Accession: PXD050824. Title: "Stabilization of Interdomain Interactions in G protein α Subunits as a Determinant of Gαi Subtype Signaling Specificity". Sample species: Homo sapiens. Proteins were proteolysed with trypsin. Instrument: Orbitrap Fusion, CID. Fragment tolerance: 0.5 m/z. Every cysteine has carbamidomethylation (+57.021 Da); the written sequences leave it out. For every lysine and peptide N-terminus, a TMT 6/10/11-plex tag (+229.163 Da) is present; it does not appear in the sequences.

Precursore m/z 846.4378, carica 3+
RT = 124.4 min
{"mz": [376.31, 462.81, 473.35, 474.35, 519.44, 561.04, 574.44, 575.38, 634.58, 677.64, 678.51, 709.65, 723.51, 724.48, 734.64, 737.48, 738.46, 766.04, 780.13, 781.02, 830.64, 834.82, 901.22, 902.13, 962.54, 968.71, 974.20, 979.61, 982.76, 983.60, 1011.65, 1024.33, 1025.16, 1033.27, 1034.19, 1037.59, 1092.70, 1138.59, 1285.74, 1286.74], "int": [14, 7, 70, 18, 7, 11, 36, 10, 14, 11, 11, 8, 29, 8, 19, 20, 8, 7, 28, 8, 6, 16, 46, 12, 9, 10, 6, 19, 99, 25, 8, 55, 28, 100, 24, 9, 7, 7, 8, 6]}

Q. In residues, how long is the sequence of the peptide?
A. It has 16 residues.

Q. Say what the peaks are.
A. 376.31 (y1), 462.81 (b5++), 473.35 (y2), 474.35 (y2 isotope), 519.44 (b6++), 574.44 (y3), 575.38 (y3 isotope), 634.58 (b8-H2O++), 723.51 (b9++), 737.48 (y4), 738.46 (y4 isotope), 780.13 (b10++), 901.22 (b12++), 962.54 (y6-NH3), 979.61 (y6), 982.76 (b13++), 1033.27 (b14++), 1037.59 (b6), 1092.70 (y7), 1138.59 (b7), 1285.74 (b8), 1286.74 (b8 isotope)

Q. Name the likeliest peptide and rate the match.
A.
1. WQHNEITFCIQNYTPK | near certain

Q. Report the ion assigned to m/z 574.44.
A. What appears at m/z 574.44 is y3, namely the last 3 residues (TPK), charge 1+.

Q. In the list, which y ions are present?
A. y1, y2, y3, y4, y6 and y7.

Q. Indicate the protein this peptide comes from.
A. Matrix metalloproteinase-14 (MMP14, P50281), residues 119 to 134.